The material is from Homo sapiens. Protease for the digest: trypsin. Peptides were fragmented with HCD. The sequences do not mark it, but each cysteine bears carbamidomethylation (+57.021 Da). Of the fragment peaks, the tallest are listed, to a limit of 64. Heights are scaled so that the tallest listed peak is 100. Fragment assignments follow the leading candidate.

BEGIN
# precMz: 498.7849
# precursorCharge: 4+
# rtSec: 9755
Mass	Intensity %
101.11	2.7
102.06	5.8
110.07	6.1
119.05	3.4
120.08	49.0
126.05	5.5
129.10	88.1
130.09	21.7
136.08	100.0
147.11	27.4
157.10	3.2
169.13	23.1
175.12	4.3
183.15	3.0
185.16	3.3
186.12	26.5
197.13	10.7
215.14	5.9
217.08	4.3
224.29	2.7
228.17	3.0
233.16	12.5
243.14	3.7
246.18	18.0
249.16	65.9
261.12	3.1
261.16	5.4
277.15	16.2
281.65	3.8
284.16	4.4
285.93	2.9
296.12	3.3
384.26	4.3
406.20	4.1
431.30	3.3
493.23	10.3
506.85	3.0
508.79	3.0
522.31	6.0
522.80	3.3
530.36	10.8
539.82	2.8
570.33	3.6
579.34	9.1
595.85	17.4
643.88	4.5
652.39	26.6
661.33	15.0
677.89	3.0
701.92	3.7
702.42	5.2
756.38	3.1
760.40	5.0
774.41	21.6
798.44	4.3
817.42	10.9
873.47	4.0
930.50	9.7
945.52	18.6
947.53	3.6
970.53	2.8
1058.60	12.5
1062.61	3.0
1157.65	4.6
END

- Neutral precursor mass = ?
  1991.110 Da [(m/z − 1.00728) × 4].

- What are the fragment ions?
  immonium Y 136.08 | y1-H2O 129.10 | a2 249.16 | immonium F 120.08 | y1 147.11 | y11++ 652.39 | internal-GK 186.12 | internal-PV-CO 169.13 | y1-NH3 130.09 | y2 246.18 | y10++ 595.85 | b2 277.15 | internal-LF-CO 233.16 | y5 530.36 | internal-PV 197.13 | b4 493.23 | y9++ 522.31 | internal-IE-CO 215.14 | immonium E 102.06 | internal-LF 261.16 | y12++ M+1 702.42 | y11-NH3++ 643.88 | internal-SPV 284.16 | internal-ES 217.08 | internal-VGKV 384.26 | b3 406.20 | internal-IE 243.14 | y12++ 701.92 | y4 431.30 | internal-VG 157.10 | y2-H2O 228.17 | immonium K 101.11

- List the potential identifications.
  - YIESPVLFLREDVGKVK: 0.99

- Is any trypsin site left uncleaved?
  2, located after R10 and K15.

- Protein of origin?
  Tubulin--tyrosine ligase-like protein 12 (TTLL12, Q14166), residues 452 to 468.

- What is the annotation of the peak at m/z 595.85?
  The peak at m/z 595.85 belongs to y10++, i.e. the last 10 residues (FLREDVGKVK), charge 2+.